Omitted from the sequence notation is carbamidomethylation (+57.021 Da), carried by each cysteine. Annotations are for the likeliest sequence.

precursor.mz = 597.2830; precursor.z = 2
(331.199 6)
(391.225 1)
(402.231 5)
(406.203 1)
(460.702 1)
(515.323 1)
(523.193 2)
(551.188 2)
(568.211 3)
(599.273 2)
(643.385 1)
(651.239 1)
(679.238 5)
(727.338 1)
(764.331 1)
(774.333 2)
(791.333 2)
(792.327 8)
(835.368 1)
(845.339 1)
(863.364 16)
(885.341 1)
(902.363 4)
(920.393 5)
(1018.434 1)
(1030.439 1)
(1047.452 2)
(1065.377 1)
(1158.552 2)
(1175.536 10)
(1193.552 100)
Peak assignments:
ion	m/z
y3	331.199
y4	402.231
y5	515.323
y6	643.385
b6	551.188
b7	679.238
b8	792.327
b9	863.364
b11	1047.452
b9-18	845.339
b11-17	1030.439
a6	523.193
a8	764.331
a9	835.368
precursor	1193.552
Sequences that fit:
* N(-17.03)GGSDHQIAPSK (prob. 25%)
* NGGSDHQ(-17.03)IAPSK (prob. 15%)

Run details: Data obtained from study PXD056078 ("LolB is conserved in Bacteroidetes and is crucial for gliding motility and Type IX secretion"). Biological source: Flavobacterium johnsoniae. Cleavage enzyme: trypsin. Acquisition instrument: timsTOF Pro.